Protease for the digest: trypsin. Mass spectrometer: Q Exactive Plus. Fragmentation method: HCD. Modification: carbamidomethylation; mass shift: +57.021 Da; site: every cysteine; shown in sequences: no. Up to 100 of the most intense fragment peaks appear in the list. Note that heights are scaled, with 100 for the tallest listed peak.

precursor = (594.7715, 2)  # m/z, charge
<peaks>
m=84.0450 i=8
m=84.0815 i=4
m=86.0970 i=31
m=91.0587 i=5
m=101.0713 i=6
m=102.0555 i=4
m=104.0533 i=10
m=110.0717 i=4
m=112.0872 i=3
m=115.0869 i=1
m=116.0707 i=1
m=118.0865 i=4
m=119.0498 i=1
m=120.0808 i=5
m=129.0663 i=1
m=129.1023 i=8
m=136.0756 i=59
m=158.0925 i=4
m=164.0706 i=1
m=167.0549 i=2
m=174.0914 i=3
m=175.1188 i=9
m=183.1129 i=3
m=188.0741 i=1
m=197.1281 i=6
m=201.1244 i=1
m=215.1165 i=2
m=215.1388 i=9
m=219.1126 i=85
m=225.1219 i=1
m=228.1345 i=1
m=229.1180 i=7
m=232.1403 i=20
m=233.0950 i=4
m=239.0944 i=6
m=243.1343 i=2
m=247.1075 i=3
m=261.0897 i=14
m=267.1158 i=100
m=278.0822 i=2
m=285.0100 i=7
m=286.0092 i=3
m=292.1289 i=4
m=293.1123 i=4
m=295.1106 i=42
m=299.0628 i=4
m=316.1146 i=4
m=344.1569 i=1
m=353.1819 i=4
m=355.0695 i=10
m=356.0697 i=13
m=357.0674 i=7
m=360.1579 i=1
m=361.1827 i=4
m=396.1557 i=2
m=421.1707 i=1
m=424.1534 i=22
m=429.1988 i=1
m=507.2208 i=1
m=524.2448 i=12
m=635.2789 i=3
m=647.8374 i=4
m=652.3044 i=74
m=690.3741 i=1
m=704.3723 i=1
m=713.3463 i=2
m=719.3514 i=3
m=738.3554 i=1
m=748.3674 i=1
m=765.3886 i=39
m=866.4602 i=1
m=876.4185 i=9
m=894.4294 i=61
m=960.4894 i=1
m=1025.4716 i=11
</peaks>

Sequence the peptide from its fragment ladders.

The precursor m/z of 594.7715 at charge 2+ translates to a neutral mass of 1187.528 Da.

The y series goes from the C-terminus, and its starting value is water plus a proton (19.018):
y1 175.1188: +156.1010 = R
y2 232.1403: +57.0215 = G
y3 361.1827: +129.0424 = E
y4 524.2448: +163.0621 = Y
y? 652.3044: +128.0596 = a gap that fits Q, or A + G (order open)
y? 765.3886: +113.0842 = L/I
y? 894.4294: +129.0408 = E
y? 1025.4716: +131.0422 = M
Last y ion to MH+: 163.06 = Y

From the N-terminus, the b series, with one proton (1.007) as its origin:
b2 295.1106: +294.1033 = a gap that fits F + M(+15.99), or M + Y (order open)
b3 424.1534: +129.0428 = E

Partial sequence: YMEL<128.0596>YEGR. I and L are not distinguished.

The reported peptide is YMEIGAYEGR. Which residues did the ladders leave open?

128.0596 Da is GA, whose residues add up to 128.059.
Calculated mass 1187.528 Da; observed 1187.528 Da.

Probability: 0.99
Fragment matches: 84.0450 (Imm-E-H2O), 86.0970 (Imm-L/I), 101.0713 (int GA-CO), 102.0555 (Imm-E), 104.0533 (Imm-M), 112.0872 (Imm-R-NH3), 129.0663 (int GA), 136.0756 (Imm-Y), 158.0925 (y1-NH3), 175.1188 (y1), 215.1165 (y2-NH3), 215.1388 (int EI-CO), 225.1219 (int EI-H2O), 232.1403 (y2), 233.0950 (int ME-CO), 243.1343 (int EI), 261.0897 (int ME), 267.1158 (a2), 292.1289 (int GAY), 293.1123 (int YE), 295.1106 (b2), 344.1569 (y3-NH3), 361.1827 (y3), 396.1557 (a3), 421.1707 (int GAYE), 424.1534 (b3), 507.2208 (y4-NH3), 524.2448 (y4), 635.2789 (y6-NH3), 652.3044 (y6), 748.3674 (y7-NH3), 765.3886 (y7), 876.4185 (y8-H2O), 894.4294 (y8), 1025.4716 (y9)